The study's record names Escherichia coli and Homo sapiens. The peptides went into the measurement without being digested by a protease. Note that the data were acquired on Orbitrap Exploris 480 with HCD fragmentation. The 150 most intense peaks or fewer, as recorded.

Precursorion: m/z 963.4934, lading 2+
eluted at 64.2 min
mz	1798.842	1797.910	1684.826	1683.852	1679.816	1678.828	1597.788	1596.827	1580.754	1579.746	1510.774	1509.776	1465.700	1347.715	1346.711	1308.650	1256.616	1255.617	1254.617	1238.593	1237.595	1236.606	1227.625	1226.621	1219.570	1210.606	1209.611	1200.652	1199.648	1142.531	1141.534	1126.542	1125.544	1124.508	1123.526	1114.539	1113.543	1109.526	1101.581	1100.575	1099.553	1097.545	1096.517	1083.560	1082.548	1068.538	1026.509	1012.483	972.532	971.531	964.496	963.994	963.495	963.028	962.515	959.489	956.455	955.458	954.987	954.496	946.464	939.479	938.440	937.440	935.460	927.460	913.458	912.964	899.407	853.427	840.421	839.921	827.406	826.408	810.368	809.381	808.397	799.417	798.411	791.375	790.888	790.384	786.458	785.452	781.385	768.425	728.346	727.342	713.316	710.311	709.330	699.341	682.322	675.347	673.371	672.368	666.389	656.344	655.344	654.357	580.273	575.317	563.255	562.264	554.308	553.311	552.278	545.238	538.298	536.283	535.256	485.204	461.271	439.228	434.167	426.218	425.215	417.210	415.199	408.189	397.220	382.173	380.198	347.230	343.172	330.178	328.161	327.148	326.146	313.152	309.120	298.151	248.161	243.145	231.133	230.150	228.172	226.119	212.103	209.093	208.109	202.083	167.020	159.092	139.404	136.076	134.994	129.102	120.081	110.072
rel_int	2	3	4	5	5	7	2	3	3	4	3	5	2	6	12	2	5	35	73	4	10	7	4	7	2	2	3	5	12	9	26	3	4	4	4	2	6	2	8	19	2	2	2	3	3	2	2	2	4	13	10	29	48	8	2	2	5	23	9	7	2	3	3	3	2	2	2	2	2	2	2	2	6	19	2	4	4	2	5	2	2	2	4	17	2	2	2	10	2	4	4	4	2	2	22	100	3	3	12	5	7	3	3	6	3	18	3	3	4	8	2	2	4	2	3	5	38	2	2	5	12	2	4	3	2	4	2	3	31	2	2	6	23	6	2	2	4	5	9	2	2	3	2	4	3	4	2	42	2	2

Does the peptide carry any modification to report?
No, none.

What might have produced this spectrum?
KNSSYFVEWIPNNVKT (0.99)

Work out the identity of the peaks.
120.08: F immonium, 136.08: Y immonium, 159.09: W immonium, 202.08: int NS, 212.10: int PN, 226.12: b2-NH3, 228.17: int VK, 230.15: y2-H2O, 231.13: y2-NH3, 243.15: b2, 248.16: y2, 313.15: b3-NH3, 326.15: int PNN, 327.15: int PNN 13C, 328.16: int NNV, 330.18: b3, 347.23: y3, 415.20: int VEW, 417.21: b4, 425.22: int PNNV, 426.22: int PNNV 13C, 439.23: int IPNN, 461.27: y4, 485.20: int SSYF, 552.28: a5, 553.31: int PNNVK, 562.26: b5-H2O, 575.32: y5, 580.27: b5, 654.36: y6-H2O, 655.34: y6-NH3, 656.34: y6-NH3 13C, 672.37: y6, 673.37: y6 13C, 709.33: b6-H2O, 710.31: b6-NH3, 727.34: b6, 728.35: b6 13C, 768.43: y7-NH3, 781.39: b13-H2O^2+, 785.45: y7, 786.46: y7 13C, 790.38: b13^2+, 790.89: b13^2+ 13C, 798.41: a7, 799.42: a7 13C, 808.40: b7-H2O, 809.38: b7-NH3, 826.41: b7, 827.41: b7 13C, 839.92: b14^2+, 840.42: b14^2+ 13C, 927.46: a8, 937.44: b8-H2O, 938.44: b8-H2O 13C, 954.50: prec-H2O^2+, 954.99: prec-NH3^2+, 955.46: b8, 956.46: b8 13C, 963.50: prec^2+, 963.99: prec^2+ 13C, 964.50: prec^2+ 13C2, 971.53: y8, 972.53: y8 13C, 1100.58: y9, 1101.58: y9 13C, 1113.54: a9, 1114.54: a9 13C, 1123.53: b9-H2O, 1124.51: b9-NH3, 1141.53: b9, 1142.53: b9 13C, 1199.65: y10, 1200.65: y10 13C, 1226.62: a10, 1227.63: a10 13C, 1236.61: b10-H2O, 1237.60: b10-NH3, 1238.59: b10-NH3 13C, 1254.62: b10, 1255.62: b10 13C, 1256.62: b10 13C2, 1346.71: y11, 1347.72: y11 13C, 1465.70: b12, 1509.78: y12, 1510.77: y12 13C, 1579.75: b13, 1580.75: b13 13C, 1596.83: y13, 1678.83: b14, 1683.85: y14

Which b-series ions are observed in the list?
b2, b3, b4, b5, b6, b7, b8, b9, b10, b12, b13 and b14.

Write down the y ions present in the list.
y2, y3, y4, y5, y6, y7, y8, y9, y10, y11, y12, y13 and y14.

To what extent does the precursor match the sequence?
By calculation the m/z is 963.4914, which means an error of +2.0 ppm.